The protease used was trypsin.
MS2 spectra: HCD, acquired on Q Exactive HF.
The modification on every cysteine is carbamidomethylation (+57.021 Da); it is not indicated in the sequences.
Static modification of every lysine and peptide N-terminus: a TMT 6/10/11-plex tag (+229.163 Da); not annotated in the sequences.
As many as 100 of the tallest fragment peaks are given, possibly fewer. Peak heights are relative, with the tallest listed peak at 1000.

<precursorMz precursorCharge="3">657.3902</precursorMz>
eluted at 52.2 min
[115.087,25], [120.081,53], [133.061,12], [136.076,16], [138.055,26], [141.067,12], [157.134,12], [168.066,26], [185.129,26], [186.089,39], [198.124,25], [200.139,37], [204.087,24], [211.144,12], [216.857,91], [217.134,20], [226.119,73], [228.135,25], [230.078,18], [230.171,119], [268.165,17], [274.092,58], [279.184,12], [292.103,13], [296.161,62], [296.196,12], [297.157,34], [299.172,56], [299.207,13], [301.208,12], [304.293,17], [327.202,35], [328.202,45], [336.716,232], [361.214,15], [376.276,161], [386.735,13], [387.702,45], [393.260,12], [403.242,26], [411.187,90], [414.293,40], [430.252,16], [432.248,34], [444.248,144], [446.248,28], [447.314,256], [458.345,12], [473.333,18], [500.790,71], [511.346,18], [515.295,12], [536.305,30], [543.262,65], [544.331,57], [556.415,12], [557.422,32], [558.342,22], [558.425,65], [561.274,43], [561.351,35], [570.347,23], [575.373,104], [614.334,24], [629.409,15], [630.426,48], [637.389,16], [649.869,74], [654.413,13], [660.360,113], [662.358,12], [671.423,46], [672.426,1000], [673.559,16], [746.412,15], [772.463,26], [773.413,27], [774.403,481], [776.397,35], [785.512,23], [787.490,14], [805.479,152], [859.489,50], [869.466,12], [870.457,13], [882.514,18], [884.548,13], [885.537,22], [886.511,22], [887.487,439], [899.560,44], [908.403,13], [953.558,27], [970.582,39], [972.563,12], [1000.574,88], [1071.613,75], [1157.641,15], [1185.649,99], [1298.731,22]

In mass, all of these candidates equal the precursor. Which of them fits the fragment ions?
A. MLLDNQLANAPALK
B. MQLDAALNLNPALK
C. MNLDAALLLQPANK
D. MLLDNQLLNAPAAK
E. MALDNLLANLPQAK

E = MALDNLLANLPQAK.

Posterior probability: 0.99
Peak identities:
* 157.134 = internal-AL-CO
* 185.129 = internal-AL
* 186.089 = internal-AN
* 198.124 = internal-PQ-CO
* 200.139 = internal-NL-CO
* 211.144 = internal-LP
* 226.119 = internal-PQ
* 228.135 = internal-NL
* 230.078 = internal-DN
* 230.171 = cleaved tag
* 297.157 = internal-PQA
* 299.172 = internal-LAN
* 328.202 = y4-NH3^2
* 336.716 = y4^2
* 361.214 = b1
* 376.276 = y1
* 393.260 = y5^2
* 432.248 = b2
* 447.314 = y2
* 558.342 = y3-NH3
* 575.373 = y3
* 654.413 = y4-H2O
* 660.360 = b4
* 672.426 = y4
* 746.412 = a5
* 774.403 = b5
* 785.512 = y5
* 805.479 = y13^2
* 859.489 = a6
* 869.466 = b6-H2O
* 870.457 = b6-NH3
* 882.514 = y6-NH3
* 887.487 = b6
* 899.560 = y6
* 953.558 = y7-NH3
* 970.582 = y7
* 1000.574 = b7
* 1071.613 = b8
* 1185.649 = b9
* 1298.731 = b10